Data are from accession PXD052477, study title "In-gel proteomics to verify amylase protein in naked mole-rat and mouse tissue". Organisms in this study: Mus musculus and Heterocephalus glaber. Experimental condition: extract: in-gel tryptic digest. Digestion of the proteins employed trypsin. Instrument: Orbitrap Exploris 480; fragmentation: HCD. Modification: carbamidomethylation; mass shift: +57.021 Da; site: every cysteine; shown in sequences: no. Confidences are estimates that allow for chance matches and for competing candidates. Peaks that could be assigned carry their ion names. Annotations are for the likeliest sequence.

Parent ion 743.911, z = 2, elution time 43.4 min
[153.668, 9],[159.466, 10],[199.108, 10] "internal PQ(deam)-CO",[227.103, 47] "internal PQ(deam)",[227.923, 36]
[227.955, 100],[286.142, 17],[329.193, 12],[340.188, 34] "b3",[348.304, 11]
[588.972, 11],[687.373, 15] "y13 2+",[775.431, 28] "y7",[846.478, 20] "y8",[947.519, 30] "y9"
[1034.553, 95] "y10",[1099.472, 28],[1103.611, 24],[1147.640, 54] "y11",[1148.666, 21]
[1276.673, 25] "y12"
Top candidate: IPQ(deam)ISTATLVEASR
Confidence: 99%
Modifications: deamidation on Q3
Formula: C64H111N17O23
Calculated mass: 1485.8039 Da
Bond coverage: 7 of 13
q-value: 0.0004
Neutral mass: 1485.807 Da